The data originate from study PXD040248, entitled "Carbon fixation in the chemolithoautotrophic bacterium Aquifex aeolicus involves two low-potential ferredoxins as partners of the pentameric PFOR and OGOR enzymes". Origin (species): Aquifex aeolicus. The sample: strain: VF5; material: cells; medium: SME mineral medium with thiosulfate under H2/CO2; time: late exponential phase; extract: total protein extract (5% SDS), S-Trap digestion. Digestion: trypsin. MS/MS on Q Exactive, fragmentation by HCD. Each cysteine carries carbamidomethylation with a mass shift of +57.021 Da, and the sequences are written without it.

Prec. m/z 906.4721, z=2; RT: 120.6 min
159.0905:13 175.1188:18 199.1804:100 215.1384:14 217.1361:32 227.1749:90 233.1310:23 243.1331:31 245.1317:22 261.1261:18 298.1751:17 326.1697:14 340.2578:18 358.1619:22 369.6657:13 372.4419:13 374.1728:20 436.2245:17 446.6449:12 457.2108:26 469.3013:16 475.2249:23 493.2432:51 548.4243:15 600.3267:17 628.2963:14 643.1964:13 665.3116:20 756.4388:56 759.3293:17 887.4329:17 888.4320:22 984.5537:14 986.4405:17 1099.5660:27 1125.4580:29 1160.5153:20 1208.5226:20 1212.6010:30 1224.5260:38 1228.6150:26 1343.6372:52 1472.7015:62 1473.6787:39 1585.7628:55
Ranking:
  LILEDEDEVRPATQLA: almost certain
Mods: none; Explained intensity: 51%; Stretches of unproven order: E8-V9, P11-A16
What each peak is: 199.1804 a2 | 215.1384 int. LE-CO | 227.1749 b2 | 243.1331 int. LE | 340.2578 b3 | 358.1619 int. LED | 469.3013 b4 | 600.3267 y6 | 756.4388 y7 | 984.5537 y9 | 1099.5660 y10 | 1212.6010 b10 | 1228.6150 y11 | 1343.6372 y12 | 1472.7015 y13 | 1585.7628 y14
Likely interfering peptide: MIETIVETDDELM(+15.99)EK (2+), giving 245.1317 b2 | 374.1728 b3 | 665.3116 y5 | 1125.4580 y9 | 1224.5260 y10